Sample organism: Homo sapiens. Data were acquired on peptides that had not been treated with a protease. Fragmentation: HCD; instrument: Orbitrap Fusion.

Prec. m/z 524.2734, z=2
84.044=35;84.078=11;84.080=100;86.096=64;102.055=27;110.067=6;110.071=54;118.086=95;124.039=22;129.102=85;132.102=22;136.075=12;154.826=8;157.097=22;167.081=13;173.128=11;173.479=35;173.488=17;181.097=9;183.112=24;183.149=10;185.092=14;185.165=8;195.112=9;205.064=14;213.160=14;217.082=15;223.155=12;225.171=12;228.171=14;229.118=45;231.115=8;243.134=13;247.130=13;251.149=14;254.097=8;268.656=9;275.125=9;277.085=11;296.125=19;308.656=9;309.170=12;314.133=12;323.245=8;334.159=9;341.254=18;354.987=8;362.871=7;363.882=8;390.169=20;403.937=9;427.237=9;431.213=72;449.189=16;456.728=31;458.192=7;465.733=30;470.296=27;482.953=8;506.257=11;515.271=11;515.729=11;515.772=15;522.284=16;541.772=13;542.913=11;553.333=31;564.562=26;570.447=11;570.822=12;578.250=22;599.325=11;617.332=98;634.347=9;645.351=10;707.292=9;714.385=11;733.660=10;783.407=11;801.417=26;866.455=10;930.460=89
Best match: KVLEM[+15.9949]PSEV
Posterior probability: 99%
Competing matches: nothing close
Chemical formula: C45H78N10O16S; Calculated monoisotopic mass: 1046.5318 Da; Precursor mass error: +0.4 ppm; Explained intensity: 62%; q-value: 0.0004; From protein: Putative Dresden prostate carcinoma protein 2 (HMGN2P46, Q86SG4); Location: 154-162; Neutral mass: 1046.532 Da
Peaks accounted for: 84.080 (Imm-K-NH3) | 617.332 (b5) | 118.086 (y1) | 930.460 (b8) | 431.213 (y4) | 86.096 (Imm-L/I) | 229.118 (y2-H2O) | 84.044 (Imm-E-H2O) | 553.333 (b5-CH4SO) | 456.728 (b8-H2O²⁺) | 465.733 (b8²⁺) | 470.296 (b4) | 102.055 (Imm-E) | 801.417 (b7) | 578.250 (y5) | 157.097 (internal-PS-CO) | 390.169 (internal-LEM[+15.9949]) | 296.125 (internal-PSE-H2O) | 341.254 (b3) | 217.082 (internal-SE) | 213.160 (internal-VL) | 185.092 (internal-PS) | 228.171 (b2) | 247.130 (y2) | 243.134 (internal-LE) | 167.081 (internal-PS-H2O) | 309.170 (b5²⁺) | 314.133 (internal-PSE) | 783.407 (b7-H2O) | 277.085 (internal-EM[+15.9949]) | 515.271 (p-H2O²⁺) | 599.325 (b5-H2O) | 714.385 (b6) | 707.292 (y6) | 334.159 (y3) | 185.165 (internal-VL-CO) | 323.245 (b3-H2O)